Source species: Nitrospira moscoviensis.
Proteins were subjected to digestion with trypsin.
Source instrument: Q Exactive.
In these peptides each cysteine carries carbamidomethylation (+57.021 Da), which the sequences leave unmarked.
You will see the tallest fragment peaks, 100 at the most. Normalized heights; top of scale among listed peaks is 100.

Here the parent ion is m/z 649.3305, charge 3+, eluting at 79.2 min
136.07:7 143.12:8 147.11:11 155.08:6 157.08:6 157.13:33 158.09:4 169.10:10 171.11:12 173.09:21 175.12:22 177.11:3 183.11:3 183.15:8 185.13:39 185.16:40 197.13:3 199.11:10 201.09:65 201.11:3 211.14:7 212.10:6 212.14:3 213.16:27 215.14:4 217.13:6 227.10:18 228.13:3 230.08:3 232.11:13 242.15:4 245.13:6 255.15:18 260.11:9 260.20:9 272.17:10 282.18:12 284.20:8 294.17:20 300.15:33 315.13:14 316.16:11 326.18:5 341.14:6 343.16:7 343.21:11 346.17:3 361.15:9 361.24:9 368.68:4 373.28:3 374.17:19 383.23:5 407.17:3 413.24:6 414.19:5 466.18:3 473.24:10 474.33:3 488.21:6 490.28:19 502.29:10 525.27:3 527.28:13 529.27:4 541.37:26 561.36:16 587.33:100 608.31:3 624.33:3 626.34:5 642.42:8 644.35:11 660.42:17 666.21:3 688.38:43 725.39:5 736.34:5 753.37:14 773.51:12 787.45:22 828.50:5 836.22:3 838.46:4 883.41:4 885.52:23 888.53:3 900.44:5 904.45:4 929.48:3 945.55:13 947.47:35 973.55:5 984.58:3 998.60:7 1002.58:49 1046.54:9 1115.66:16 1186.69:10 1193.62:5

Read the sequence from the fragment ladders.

The precursor ion (m/z 649.3305, charge 3+) has a neutral mass of 1944.970 Da.

Series: y; read from: C-terminus; start: water plus a proton (19.018):
y1 175.12: +156.10 = R
y2 272.17: +97.05 = P
y3 343.21: +71.04 = A
y4 490.28: +147.07 = F
y5 587.33: +97.05 = P
y6 688.38: +101.05 = T
y7 787.45: +99.07 = V
y8 947.47: +160.02 = C(+57.02)
y9 1046.54: +99.07 = V
y10 1193.62: +147.08 = F
Spacing between the final y ion and MH+: 752.36 = residues left unassigned

The b-ion series, read from the N-terminus, with a start of 1.007 (one proton):
b2 213.16: +212.15 = tentatively L/I + V, order unknown
b3 284.20: +71.04 = A
b4 413.24: +129.04 = E
b5 527.28: +114.04 = N
b6 624.33: +97.05 = P
b7 753.37: +129.04 = E
b8 900.44: +147.07 = F

Partial sequence: [212.15 Da]AENPEFVCVTPFAPR.

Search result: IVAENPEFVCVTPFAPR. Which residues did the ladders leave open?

212.15: IV, 212.152 by calculation
The whole peptide comes to 1944.977 Da, against 1944.970 measured.

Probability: 0.99
Assignments: 175.12 is y1, 272.17 is y2, 343.21 is y3, 490.28 is y4, 587.33 is y5, 294.17 is y5 2+, 688.38 is y6, 787.45 is y7, 947.47 is y8, 1046.54 is y9, 1193.62 is y10, 213.16 is b2, 284.20 is b3, 413.24 is b4, 527.28 is b5, 624.33 is b6, 753.37 is b7, 900.44 is b8, 158.09 is y1-NH3, 255.15 is y2-NH3, 326.18 is y3-NH3, 736.34 is b7-NH3, 883.41 is b8-NH3, 185.16 is a2, 315.13 is int. AEN, 316.16 is int. PFA, 341.14 is int. ENP, 346.17 is int. TPF, 361.15 is int. CVT, 374.17 is int. PEF, 407.17 is int. FVC, 473.24 is int. PEFV, 488.21 is int. NPEF
Apparently also in the isolation window: AEVLGWTPAILK (2+), giving 147.11 is y1, 201.09 is b2, 260.20 is y2, 300.15 is b3, 373.28 is y3, 541.37 is y5, 642.42 is y6, 828.50 is y7, 885.52 is y8, 998.60 is y9